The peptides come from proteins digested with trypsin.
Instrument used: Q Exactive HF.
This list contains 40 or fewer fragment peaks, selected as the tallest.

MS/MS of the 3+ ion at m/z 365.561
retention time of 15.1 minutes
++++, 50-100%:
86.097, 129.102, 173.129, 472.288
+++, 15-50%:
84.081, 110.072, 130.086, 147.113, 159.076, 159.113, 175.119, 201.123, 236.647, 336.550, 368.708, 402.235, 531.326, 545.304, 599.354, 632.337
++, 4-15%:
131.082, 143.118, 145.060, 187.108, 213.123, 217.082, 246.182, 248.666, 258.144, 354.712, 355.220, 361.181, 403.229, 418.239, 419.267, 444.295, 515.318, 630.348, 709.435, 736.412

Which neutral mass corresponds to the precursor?
1093.661 Da = 3 × (m/z − 1.00728).

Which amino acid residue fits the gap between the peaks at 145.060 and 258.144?
A gap of 113.084 fits leucine or isoleucine (L/I), residue mass 113.084.

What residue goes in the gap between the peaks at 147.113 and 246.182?
Here the gap is 99.069, a match for valine (V) with its residue mass of 99.068.

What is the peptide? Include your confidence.
1. SGLKGGVHIVK	0.99

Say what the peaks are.
147.113: y1 | 246.182: y2 | 248.666: y4^2 | 709.435: y7 | 355.220: y7^2 | 419.267: y8^2 | 336.550: y10^3 | 145.060: b2 | 258.144: b3 | 599.354: b7 | 736.412: b8 | 368.708: b8^2 | 129.102: y1-18 | 130.086: y1-17 | 84.081: immonium K-17 | 86.097: immonium L/I | 110.072: immonium H